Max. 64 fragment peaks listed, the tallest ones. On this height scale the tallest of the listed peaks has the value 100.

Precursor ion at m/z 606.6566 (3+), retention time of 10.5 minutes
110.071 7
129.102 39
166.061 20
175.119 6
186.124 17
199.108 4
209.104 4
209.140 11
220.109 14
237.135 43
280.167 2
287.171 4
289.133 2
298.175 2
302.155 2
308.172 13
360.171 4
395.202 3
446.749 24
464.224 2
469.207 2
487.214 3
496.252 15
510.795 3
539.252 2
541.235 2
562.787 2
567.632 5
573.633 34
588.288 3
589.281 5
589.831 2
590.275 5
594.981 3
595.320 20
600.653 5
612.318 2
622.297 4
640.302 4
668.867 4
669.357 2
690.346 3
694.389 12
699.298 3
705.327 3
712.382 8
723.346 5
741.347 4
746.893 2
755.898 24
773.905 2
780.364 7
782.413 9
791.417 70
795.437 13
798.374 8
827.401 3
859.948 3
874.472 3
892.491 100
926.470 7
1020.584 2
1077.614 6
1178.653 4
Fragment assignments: {"y_1": 175.12, "y_4": 496.25, "y_5": 595.32, "y_6": 694.39, "y_7": 795.44, "y_8": 892.49, "y_8++": 446.75, "y_9": 1020.58, "y_9++": 510.80, "y_10": 1077.61, "y_11": 1178.65, "y_11++": 589.83, "y_13++": 668.87, "y_14++": 712.38, "y_15++": 755.90, "y_16++": 791.42, "y_17++": 859.95, "y_17+++": 573.63, "b_2": 237.14, "b_3": 308.17, "b_4": 395.20, "b_6": 539.25, "b_7": 640.30, "b_8": 741.35, "b_9": 798.37, "b_10": 926.47, "b_12++": 562.79, "b_13++": 612.32, "y_8-H2O": 874.47, "y_15-H2O++": 746.89, "y_16-H2O++": 782.41, "b_5-H2O": 464.22, "b_7-H2O": 622.30, "b_8-H2O": 723.35, "b_9-H2O": 780.36, "a_2": 209.14, "precursor-H2O+++": 600.65, "internal GK": 186.12, "internal PT": 199.11, "internal HA": 209.10, "internal PTV-H2O": 280.17, "internal TGK": 287.17, "internal PTV": 298.18, "Imm-H": 110.07}
Hits:
1. VHASSGTTGKPTVVGYTR (prob. 99%)
Modifications: none
Monoisotopic mass: 1816.9432 Da
Matched intensity: 81%
Backbone bonds with an ion: 15 of 17
Protein's organism: Methanococcus maripaludis
Measured neutral mass: 1816.948 Da
Stretches of unproven order: G15-T17

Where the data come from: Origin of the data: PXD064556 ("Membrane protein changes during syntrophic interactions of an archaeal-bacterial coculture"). Species in the dataset: Nitratidesulfovibrio vulgaris str. Hildenborough and Methanococcus maripaludis S2. The sample: treatment: monoculture; material: whole cells; medium: CCMA medium, anaerobic, 37 °C; time: stationary phase. enzyme=trypsin. Run on Orbitrap Exploris 480, fragmented with HCD.